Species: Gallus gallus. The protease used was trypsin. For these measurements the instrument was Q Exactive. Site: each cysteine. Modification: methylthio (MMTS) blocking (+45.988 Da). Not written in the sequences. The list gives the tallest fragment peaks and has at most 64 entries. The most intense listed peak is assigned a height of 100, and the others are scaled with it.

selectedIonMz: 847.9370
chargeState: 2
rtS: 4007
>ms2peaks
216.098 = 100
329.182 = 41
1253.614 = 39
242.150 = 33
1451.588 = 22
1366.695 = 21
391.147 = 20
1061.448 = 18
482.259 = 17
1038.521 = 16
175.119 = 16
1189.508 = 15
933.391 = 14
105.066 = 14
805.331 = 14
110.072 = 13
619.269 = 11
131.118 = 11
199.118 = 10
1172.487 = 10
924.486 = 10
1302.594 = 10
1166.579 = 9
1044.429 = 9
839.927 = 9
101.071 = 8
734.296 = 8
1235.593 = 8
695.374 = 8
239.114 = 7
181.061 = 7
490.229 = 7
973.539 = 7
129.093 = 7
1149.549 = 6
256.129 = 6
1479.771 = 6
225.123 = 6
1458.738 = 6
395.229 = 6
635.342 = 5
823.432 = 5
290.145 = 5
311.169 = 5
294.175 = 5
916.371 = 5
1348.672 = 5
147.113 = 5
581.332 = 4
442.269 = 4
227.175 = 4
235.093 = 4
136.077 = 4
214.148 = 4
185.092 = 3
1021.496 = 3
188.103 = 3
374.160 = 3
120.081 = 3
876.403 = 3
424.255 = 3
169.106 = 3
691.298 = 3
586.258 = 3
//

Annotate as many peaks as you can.
  101.071 imm. Q
  120.081 imm. F
  147.113 y1
  188.103 a2
  216.098 b2
  227.175 internal IL
  242.150 internal QI
  311.169 b3-H2O
  329.182 b3
  395.229 y3
  424.255 b4-H2O
  442.269 b4
  482.259 y4
  581.332 y5
  695.374 y6
  823.432 y7
  924.486 y8
  1021.496 y9-NH3
  1038.521 y9
  1149.549 y10-NH3
  1166.579 y10
  1235.593 y11-H2O
  1253.614 y11
  1366.695 y12
  1479.771 y13

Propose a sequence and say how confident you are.
SQILSQNTQNVSTFK - 99%

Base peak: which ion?
What appears at m/z 216.098 is b2, namely the first 2 residues (SQ), charge 1+.

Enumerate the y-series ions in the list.
y1, y3, y4, y5, y6, y7, y8, y9, y10, y11, y12 and y13.

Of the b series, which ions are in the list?
b2, b3 and b4.

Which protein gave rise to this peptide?
N-acetylgalactosamine kinase (RCJMB04_1i18, Q5ZMN7), residues 313 to 327 (shared; other genes: 1).